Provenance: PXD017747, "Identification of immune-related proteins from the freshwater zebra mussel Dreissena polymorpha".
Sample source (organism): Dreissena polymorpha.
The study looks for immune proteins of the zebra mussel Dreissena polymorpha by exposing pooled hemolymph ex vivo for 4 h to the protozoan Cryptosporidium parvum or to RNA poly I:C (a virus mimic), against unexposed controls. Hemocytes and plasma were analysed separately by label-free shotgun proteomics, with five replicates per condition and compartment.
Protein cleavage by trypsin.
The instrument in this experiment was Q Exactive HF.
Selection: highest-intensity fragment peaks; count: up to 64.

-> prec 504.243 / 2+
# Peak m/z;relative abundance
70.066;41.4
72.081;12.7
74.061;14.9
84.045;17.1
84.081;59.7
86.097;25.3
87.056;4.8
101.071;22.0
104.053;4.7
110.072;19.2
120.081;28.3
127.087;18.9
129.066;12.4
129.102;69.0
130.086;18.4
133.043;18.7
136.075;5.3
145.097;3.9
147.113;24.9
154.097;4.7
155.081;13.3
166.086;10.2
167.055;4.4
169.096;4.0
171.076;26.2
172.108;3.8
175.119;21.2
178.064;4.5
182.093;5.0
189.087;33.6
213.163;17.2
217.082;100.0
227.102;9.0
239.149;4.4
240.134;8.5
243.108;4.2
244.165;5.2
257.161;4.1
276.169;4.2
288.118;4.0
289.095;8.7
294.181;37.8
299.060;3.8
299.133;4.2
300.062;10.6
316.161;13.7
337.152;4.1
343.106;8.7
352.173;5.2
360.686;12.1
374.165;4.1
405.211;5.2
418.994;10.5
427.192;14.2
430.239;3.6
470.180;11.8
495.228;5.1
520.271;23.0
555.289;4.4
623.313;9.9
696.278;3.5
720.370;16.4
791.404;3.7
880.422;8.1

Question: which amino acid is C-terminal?
It is phenylalanine (F).

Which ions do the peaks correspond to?
y1+ = 166.086; y2+ = 294.181; y5+ = 623.313; y6+ = 720.370; y6++ = 360.686; y7+ = 791.404; b2+ = 217.082; b3+ = 288.118; y2-H2O+ = 276.169; y3-NH3+ = 405.211; y6-NH3++ = 352.173; a1+ = 74.061; a2+ = 189.087; int. PSN = 299.133; int. PSNQ = 427.192; int. PSNQK = 555.289; imm(P) = 70.066; imm(Q-NH3) = 84.045; imm(K-NH3) = 84.081; imm(N) = 87.056; imm(Q) = 101.071; imm(F) = 120.081

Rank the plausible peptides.
* TDAPSNQKF (confidence 0.98)

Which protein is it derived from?
Integrin beta subunit cytoplasmic domain-containing protein (DPMN_036764, A0A9D4RP49), residues 342 to 350.